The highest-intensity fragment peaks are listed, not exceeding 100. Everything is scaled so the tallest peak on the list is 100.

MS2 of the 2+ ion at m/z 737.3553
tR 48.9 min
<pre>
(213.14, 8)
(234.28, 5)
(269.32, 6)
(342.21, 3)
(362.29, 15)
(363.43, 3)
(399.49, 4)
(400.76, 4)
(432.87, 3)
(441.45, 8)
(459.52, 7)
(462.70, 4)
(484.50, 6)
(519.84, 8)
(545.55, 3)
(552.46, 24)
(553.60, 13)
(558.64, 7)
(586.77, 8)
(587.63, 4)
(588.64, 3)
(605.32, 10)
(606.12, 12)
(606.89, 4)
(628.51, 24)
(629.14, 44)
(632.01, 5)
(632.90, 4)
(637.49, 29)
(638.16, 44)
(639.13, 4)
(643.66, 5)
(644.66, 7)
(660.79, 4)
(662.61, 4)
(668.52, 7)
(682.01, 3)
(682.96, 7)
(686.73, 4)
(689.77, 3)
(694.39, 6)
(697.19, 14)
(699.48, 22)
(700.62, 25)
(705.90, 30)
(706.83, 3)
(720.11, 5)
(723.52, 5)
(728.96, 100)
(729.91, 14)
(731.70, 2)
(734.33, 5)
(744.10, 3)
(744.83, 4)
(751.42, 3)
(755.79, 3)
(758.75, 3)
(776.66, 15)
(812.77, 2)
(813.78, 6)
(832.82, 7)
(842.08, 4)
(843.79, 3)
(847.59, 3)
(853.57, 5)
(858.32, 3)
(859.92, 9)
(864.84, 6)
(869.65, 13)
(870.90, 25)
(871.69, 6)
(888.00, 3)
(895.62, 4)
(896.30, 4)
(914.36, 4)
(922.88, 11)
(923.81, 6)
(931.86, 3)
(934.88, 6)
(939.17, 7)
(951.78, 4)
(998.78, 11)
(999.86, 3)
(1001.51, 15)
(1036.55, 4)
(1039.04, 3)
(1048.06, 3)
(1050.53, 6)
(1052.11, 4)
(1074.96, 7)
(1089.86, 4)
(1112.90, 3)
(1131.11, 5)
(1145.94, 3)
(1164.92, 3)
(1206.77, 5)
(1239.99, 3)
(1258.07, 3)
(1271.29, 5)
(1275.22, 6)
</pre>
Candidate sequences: {"SIQM[Oxidation]EGLFW[Trp->Kynurenin]GASK": "90%"}
Chemical formula: C65H100N16O21S
Calculated mass: 1472.6970 Da
Bond coverage: 7 of 12
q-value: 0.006
Neutral mass: 1472.696 Da
Stretches of unproven order: S1-I2, Q3-M4, G6-L7, G10-A11, S12-K13
Assignments: 234.28 y2, 362.29 y4, 363.43 y4 M+1, 552.46 y5, 605.32 b5, 628.51 y11-H2O(2+), 637.49 y11(2+), 699.48 y6, 869.65 y8, 998.78 y9, 999.86 y9 M+1

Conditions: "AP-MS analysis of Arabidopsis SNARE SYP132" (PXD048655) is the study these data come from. Sample origin: Arabidopsis thaliana. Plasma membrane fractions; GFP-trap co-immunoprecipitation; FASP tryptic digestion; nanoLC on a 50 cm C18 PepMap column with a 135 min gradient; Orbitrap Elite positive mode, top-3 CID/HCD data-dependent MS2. Recorded for this sample: material: plasma membrane fraction, GFP-trap co-immunoprecipitate. Digested with trypsin. Note that the data were acquired on LTQ Orbitrap Elite with CID fragmentation. Fragment m/z values are accurate only to about 0.5.